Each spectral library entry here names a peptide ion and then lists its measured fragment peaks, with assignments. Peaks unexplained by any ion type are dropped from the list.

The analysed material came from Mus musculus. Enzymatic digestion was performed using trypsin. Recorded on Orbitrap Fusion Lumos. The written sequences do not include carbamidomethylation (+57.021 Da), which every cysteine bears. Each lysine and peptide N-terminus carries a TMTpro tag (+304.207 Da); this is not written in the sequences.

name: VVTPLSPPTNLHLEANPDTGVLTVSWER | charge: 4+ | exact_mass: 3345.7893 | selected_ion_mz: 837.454
110.071, 31 "H immonium"
158.092, 5 "y1-NH3"
159.091, 12 "W immonium"
175.118, 37 "y1"
287.134, 9 "y2-NH3"
305.213, 51 "tag ion"
376.287, 6 "a1"
404.282, 13 "b1"
473.213, 6 "y3-NH3"
490.240, 12 "y3"
523.285, 5 "internal PPTNL"
560.247, 7 "y4-NH3"
577.271, 43 "y4"
586.387, 7 "b3-H2O"
660.346, 8 "internal PPTNLH"
676.339, 48 "y5"
759.379, 5 "y6-H2O"
777.387, 100 "y6"
872.459, 12 "y7-H2O"
890.471, 93 "y7"
989.541, 12 "y8"
1046.559, 27 "y9"
1147.610, 20 "y10"
1359.686, 7 "y12"
1423.843, 6 "b11"
1532.911, 11 "a12"
1560.902, 12 "b12"
1803.035, 16 "b14"
1988.107, 18 "b16"
Confidence: 99%